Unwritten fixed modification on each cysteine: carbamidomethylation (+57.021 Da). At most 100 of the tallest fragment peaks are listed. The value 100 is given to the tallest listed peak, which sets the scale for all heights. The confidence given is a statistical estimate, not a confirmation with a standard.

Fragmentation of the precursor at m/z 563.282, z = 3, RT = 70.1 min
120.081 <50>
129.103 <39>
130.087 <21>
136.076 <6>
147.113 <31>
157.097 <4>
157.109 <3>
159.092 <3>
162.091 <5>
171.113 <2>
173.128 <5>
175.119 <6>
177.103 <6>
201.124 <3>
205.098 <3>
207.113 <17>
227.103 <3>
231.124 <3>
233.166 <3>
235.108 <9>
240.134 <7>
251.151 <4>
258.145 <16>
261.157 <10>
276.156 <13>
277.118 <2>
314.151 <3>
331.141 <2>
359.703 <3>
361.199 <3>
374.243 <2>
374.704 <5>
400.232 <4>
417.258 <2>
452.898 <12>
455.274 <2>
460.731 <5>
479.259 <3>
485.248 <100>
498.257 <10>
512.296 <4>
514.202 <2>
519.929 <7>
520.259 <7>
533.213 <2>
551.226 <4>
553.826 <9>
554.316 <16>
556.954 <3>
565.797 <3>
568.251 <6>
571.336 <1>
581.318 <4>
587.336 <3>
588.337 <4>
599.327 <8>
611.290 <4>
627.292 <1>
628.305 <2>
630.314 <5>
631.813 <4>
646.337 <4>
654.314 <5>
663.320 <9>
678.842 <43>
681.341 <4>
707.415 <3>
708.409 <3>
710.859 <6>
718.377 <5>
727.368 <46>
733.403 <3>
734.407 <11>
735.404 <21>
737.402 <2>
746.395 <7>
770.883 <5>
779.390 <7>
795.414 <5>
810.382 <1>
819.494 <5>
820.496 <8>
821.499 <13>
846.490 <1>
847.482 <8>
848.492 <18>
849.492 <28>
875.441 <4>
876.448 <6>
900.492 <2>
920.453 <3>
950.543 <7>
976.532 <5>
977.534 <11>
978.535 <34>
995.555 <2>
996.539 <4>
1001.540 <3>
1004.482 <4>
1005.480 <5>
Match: FSPPEETGPSRELGGK, 0.99
Modified residues: none
Bond coverage: 10 of 15
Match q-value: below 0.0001
Source protein: Transport and Golgi organization protein 1 homolog (Mia3, Q8BI84)
Protein positions: 609-624
Taxon: Mus musculus
Order not shown by the fragments: G8-E12
Fragment annotation: 485.248 (y14(3+)); 120.081 (imm. F); 727.368 (y14(2+)); 678.842 (y13(2+)); 129.103 (y1-H2O); 147.113 (y1); 130.087 (y1-NH3); 207.113 (a2); 452.898 (y13(3+)); 261.157 (y3); 235.108 (b2); 770.883 (y15(2+)); 630.314 (y12(2+)); 1001.540 (y10); 314.151 (b3-H2O); 565.797 (y11(2+)); 374.243 (y4); 900.492 (y9)

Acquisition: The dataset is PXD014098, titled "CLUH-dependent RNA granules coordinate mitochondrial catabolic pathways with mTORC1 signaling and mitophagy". The sample analysed here came from Mus musculus. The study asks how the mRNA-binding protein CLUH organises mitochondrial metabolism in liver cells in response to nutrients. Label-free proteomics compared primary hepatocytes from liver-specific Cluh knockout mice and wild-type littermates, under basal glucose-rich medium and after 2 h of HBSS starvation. Experimental condition: material: primary hepatocytes; genotype: liver-specific Cluh knockout. Peptides were produced with trypsin as the protease. MS instrument: Q Exactive | fragmentation: HCD.